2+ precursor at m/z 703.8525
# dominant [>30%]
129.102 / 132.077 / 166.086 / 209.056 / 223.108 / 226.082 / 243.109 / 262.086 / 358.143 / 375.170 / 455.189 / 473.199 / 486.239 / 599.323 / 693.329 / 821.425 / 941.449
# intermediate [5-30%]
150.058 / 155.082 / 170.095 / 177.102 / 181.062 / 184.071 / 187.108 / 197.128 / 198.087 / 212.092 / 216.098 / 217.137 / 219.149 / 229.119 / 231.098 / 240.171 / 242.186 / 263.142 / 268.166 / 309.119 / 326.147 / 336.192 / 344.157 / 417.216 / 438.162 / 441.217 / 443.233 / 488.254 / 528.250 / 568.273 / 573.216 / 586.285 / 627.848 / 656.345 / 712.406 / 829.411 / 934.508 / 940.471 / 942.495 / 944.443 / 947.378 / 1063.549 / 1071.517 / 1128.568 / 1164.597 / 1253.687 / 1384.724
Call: NQTEIKPEMIGF - 99%
Modifications: none | Elemental formula: C62H99N15O20S | Calculated monoisotopic mass: 1405.6912 Da | Bond coverage: 9 of 11
Peak annotations: b2 243.109 | internal PEM 358.143 | y1 166.086 | b2-NH3 226.082 | y2 223.108 | internal KPEM 486.239 | y6 693.329 | b4-H2O 455.189 | b4 473.199 | y7 821.425 | b9 1071.517 | y10 1164.597 | b3 344.157 | b3-H2O 326.147 | internal PEMIG 528.250 | b5 586.285 | y8 934.508 | b8 940.471 | y9 1063.549 | b5-H2O 568.273 | y3 336.192

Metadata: The biological material was derived from Caenorhabditis elegans. Cleaved with chymotrypsin.